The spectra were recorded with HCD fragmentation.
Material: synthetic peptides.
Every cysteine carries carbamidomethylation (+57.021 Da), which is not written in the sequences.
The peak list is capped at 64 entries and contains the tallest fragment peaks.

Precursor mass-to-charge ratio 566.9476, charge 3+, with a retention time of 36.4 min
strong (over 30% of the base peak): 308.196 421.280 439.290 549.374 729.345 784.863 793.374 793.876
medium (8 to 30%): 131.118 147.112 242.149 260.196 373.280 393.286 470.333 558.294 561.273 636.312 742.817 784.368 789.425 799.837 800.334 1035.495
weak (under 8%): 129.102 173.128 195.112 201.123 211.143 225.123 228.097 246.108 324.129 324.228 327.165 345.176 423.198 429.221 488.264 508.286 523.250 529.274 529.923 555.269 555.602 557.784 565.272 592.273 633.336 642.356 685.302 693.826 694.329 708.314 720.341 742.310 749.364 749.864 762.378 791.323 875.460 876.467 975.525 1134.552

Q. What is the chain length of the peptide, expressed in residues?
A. Residues: 14.

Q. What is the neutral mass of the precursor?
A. The calculation (m/z − 1.00728) × 3 returns 1697.821 Da.

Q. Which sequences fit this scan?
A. LQADHVCLENCVLK
Match confidence: very high
Other candidates: -

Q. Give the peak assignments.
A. 147.112: y1; 260.196: y2; 633.336: y5; 762.378: y6; 875.460: y7; 1035.495: y8; 1134.552: y9; 636.312: y10²⁺; 693.826: y11²⁺; 729.345: y12²⁺; 793.374: y13²⁺; 242.149: b2; 565.272: b5; 129.102: y1-H2O; 720.341: y12-H2O²⁺; 784.368: y13-H2O²⁺; 784.863: y13-NH3²⁺; 225.123: b2-NH3; 561.273: precursor-NH3³⁺; 324.129: internal ADH; 423.198: internal ADHV; 694.329: y11²⁺ iso1; 793.876: y13²⁺ iso1

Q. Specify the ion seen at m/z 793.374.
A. For m/z 793.374, the assignment is y13²⁺: the last 13 residues (QADHVCLENCVLK), charge 2+.

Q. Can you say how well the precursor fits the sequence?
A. -1.1 ppm, based on a calculated m/z of 566.9482.

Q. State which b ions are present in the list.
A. b2 and b5.